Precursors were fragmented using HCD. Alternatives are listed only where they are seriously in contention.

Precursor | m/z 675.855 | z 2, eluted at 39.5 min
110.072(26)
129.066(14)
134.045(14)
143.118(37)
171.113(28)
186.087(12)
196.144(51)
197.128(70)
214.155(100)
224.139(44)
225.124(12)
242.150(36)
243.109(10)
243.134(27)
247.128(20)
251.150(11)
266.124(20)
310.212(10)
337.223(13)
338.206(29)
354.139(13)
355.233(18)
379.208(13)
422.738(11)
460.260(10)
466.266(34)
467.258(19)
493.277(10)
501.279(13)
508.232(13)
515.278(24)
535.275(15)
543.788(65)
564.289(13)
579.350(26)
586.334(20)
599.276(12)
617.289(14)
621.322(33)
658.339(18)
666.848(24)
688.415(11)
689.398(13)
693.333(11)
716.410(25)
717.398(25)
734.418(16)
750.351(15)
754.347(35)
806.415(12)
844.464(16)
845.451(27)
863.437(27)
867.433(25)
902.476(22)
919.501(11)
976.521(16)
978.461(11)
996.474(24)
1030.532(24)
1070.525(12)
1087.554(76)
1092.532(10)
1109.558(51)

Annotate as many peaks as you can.
imm(H) 110.072, y1 134.045, GL-CO internal 143.118, GL internal 171.113, QG internal 186.087, a2 214.155, b2-H2O 224.139, b2-NH3 225.124, b2 242.150, GQG internal 243.109, LE internal 243.134, y2 247.128, LH internal 251.150, HQ internal 266.124, b3-H2O 337.223, b3-NH3 338.206, b3 355.233, LHQ internal 379.208, b7-H2O^2+ 422.738, b4-H2O 466.266, LELH internal 493.277, b9-H2O^2+ 515.278, b10-H2O^2+ 543.788, b5-H2O 579.350, y6-H2O 599.276, y6 617.289, precursor-H2O^2+ 666.848, b6-H2O 716.410, b6-NH3 717.398, b6 734.418, y7 754.347, b7-H2O 844.464, b7-NH3 845.451, y8 867.433, b8-NH3 902.476, b8 919.501, y9-H2O 978.461, y9 996.474, b9-NH3 1030.532, b10-NH3 1087.554, y10-NH3 1092.532, y10 1109.558

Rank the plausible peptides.
QLLELHQGQGLD
Match confidence: firm, 99%

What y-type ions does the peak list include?
y1, y2, y6, y7, y8, y9 and y10.

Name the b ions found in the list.
b2, b3, b6 and b8.

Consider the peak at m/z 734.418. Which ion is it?
m/z 734.418 is assigned as b6, that is, the first 6 residues (QLLELH), charge 1+.

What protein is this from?
Geranylgeranyl pyrophosphate synthase (GGPS1, O95749), residues 118 to 129.